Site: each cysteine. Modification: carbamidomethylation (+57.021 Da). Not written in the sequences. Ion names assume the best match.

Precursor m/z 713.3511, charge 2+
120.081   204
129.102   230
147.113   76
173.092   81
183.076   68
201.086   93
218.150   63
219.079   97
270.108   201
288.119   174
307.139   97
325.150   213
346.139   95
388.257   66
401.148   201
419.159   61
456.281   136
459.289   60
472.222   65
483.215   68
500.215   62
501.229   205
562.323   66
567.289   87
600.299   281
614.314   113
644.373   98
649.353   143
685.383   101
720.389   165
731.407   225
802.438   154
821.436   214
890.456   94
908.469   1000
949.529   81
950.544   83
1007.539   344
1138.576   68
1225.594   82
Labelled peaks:
y1	147.11
y5	562.32
y6	649.35
y7	720.39
y8	821.44
y9	908.47
y10	1007.54
y11	1138.58
b2	201.09
b3	288.12
b4	419.16
y1-H2O	129.10
y9-H2O	890.46
b2-H2O	183.08
b3-H2O	270.11
b4-H2O	401.15
b5-H2O	500.22
a2	173.09
internal-SM	219.08
Ranking: {"EASMVSTASSNLTK": 0.99}
Modified residues: none
Elemental formula: C57H100N16O24S
Intensity explained: 57%
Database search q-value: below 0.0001
Protein's organism: Sordaria macrospora
Stretches of unproven order: E1-A2, S10-T13

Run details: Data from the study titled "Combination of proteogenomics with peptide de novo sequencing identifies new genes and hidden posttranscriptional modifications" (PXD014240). This sample is of Sordaria macrospora origin. The sample: strain: R19027 (wild type); genotype: wild type; genome: PRJNA391581; material: mycelium; time: 7 days; medium: BMM liquid medium; method: trypsin digestion, pH 8. The protein sample was treated with trypsin for digestion.